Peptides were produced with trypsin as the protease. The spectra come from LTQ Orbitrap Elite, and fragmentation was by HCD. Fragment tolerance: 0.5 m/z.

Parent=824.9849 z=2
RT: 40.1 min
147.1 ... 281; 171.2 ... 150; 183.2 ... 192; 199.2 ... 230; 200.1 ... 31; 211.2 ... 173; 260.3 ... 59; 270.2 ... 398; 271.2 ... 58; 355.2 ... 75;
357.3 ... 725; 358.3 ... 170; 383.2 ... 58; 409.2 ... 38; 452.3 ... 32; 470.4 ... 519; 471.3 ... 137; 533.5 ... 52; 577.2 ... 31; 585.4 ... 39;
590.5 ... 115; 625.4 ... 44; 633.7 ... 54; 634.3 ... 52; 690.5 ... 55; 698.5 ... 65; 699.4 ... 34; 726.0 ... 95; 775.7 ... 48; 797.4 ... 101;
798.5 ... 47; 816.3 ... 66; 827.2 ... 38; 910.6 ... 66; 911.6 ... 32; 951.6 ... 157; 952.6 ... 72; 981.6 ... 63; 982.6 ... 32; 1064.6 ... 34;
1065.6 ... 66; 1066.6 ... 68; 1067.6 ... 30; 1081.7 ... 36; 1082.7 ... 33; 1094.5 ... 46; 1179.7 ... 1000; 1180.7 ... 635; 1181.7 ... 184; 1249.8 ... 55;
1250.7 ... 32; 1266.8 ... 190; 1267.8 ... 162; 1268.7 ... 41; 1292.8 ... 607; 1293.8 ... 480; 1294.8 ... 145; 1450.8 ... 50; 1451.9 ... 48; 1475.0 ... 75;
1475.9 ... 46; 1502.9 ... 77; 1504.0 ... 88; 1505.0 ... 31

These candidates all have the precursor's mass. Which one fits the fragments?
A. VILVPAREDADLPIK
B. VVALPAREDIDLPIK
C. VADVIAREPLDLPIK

The answer is VVALPAREDIDLPIK, option B.

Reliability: high, 99%
Peak labels: y1 (147.1); a2 (171.2); b2 (199.2); y2 (260.3); b3 (270.2); a4 (355.2); y3 (357.3); y3 13C (358.3); b4 (383.2); y4 (470.4); y4 13C (471.3); b6-H2O (533.5); y5 (585.4); b11²⁺ (590.5); y6 (698.5); y6 13C (699.4); y13²⁺ (726.0); y14²⁺ (775.7); b9 (951.6); b9 13C (952.6); b10 (1064.6); y9-NH3 (1081.7); b11 (1179.7); b11 13C (1180.7); y11-NH3 (1249.8); y11-NH3 13C (1250.7); y11 (1266.8); y11 13C (1267.8); b12 (1292.8); b12 13C (1293.8); y13 (1450.8); y13 13C (1451.9); b14 (1502.9); b14 13C (1504.0)